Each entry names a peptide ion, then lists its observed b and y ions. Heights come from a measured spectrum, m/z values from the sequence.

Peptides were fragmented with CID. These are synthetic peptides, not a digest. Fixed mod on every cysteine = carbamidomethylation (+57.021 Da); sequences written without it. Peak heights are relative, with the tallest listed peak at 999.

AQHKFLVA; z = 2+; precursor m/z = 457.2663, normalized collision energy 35
725.409 [90] [b6]
714.430 [200] [y6]
612.325 [20] [b5]
577.371 [50] [y5]
449.276 [60] [y4]
421.748 [40] [y7++]
412.742 [999] [b7++]
363.208 [50] [b6++]
357.719 [180] [y6++]
337.162 [30] [b3]
200.103 [50] [b2]
189.123 [40] [y2]

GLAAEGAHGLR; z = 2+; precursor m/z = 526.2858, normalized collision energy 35
881.459 [310] [y9]
877.453 [190] [b10]
810.422 [340] [y8]
764.369 [90] [b9]
739.385 [699] [y7]
707.347 [390] [b8]
610.342 [919] [y6]
570.288 [80] [b7]
553.320 [160] [y5]
499.251 [190] [b6]
497.775 [130] [y10++]
482.283 [679] [y4]
442.230 [330] [b5]
441.233 [999] [y9++]
439.230 [180] [b10++]
405.714 [490] [y8++]
382.688 [40] [b9++]
370.196 [140] [y7++]
354.177 [50] [b8++]
345.224 [360] [y3]
313.187 [120] [b4]
305.675 [70] [y6++]
288.203 [80] [y2]
277.164 [50] [y5++]
242.150 [310] [b3]
175.119 [150] [y1]
171.113 [120] [b2]

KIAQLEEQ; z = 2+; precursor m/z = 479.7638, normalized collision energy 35
830.425 [10] [y7]
812.451 [999] [b7]
717.341 [280] [y6]
683.409 [999] [b6]
646.304 [400] [y5]
554.366 [859] [b5]
518.246 [749] [y4]
441.282 [609] [b4]
406.729 [150] [b7++]
405.162 [450] [y3]
342.208 [20] [b6++]
313.223 [350] [b3]
276.119 [310] [y2]
242.186 [130] [b2]
147.076 [260] [y1]

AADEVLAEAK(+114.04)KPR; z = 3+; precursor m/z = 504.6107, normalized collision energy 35
720.894 [60] [y12++]
685.375 [999] [y11++]
670.341 [10] [b7]
627.862 [90] [y10++]
599.304 [20] [b6]
563.341 [110] [y9++]
513.806 [140] [y8++]
486.219 [60] [b5]
457.264 [110] [y7++]
421.746 [30] [y6++]
387.151 [20] [b4]
357.224 [20] [y5++]
258.108 [20] [b3]

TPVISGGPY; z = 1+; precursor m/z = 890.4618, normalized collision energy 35
789.414 [100] [y8]
709.388 [150] [b8]
692.361 [150] [y7]
612.335 [999] [b7]
593.293 [833] [y6]
555.314 [266] [b6]
498.292 [300] [b5]
480.209 [516] [y5]
411.260 [350] [b4]
393.177 [133] [y4]
336.155 [100] [y3]
298.176 [133] [b3]
279.134 [233] [y2]

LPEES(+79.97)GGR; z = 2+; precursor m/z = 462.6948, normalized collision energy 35
811.298 [60] [y7]
714.245 [40] [y6]
585.203 [20] [y5]
469.229 [10] [b4]
456.160 [40] [y4]
406.153 [999] [y7++]
357.626 [270] [y6++]
340.187 [40] [b3]
289.162 [70] [y3]
211.144 [50] [b2]
175.119 [20] [y1]

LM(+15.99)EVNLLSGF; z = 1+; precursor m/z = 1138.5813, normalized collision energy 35
1025.497 [20] [y9]
973.502 [619] [b9]
916.481 [500] [b8]
878.462 [70] [y8]
829.449 [999] [b7]
749.419 [40] [y7]
716.365 [539] [b6]
650.351 [130] [y6]
603.281 [200] [b5]
536.308 [50] [y5]
489.238 [90] [b4]
423.224 [50] [y4]
390.169 [40] [b3]

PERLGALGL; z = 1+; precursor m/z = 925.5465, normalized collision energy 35
828.494 [60] [y8]
794.452 [190] [b8]
737.430 [100] [b7]
699.451 [999] [y7]
624.346 [60] [b6]
553.309 [40] [b5]
543.350 [30] [y6]
496.288 [40] [b4]
383.204 [150] [b3]

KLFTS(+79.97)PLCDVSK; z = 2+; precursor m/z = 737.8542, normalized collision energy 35
1346.606 [110] [y11]
1328.596 [60] [b11]
1241.564 [190] [b10]
1233.522 [200] [y10]
1142.495 [250] [b9]
1086.454 [190] [y9]
1027.468 [140] [b8]
985.406 [150] [y8]
867.438 [80] [b7]
818.408 [999] [y7]
754.354 [10] [b6]
721.355 [100] [y6]
673.807 [200] [y11++]
664.801 [80] [b11++]
657.301 [160] [b5]
621.285 [40] [b10++]
617.265 [80] [y10++]
608.271 [230] [y5]
571.751 [120] [b9++]
543.730 [40] [y9++]
514.238 [30] [b8++]
493.207 [20] [y8++]
490.302 [140] [b4]
448.240 [220] [y4]
434.222 [10] [b7++]
389.255 [110] [b3]
377.680 [10] [b6++]
361.181 [20] [y6++]
333.213 [210] [y3]
242.186 [70] [b2]
234.145 [100] [y2]

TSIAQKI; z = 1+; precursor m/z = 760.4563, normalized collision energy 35
659.409 [90] [y6]
629.362 [739] [b6]
572.377 [350] [y5]
501.267 [999] [b5]
459.293 [380] [y4]
388.255 [190] [y3]
373.208 [509] [b4]
302.171 [230] [b3]
260.197 [260] [y2]

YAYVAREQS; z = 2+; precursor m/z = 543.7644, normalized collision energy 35
981.479 [30] [b8]
923.458 [40] [y8]
853.420 [330] [b7]
852.421 [809] [y7]
724.378 [130] [b6]
689.358 [619] [y6]
590.289 [999] [y5]
568.277 [100] [b5]
519.252 [300] [y4]
497.239 [410] [b4]
491.243 [949] [b8++]
462.233 [30] [y8++]
426.714 [450] [y7++]
398.171 [480] [b3]
363.151 [30] [y3]
345.182 [40] [y6++]
235.108 [440] [b2]
234.108 [30] [y2]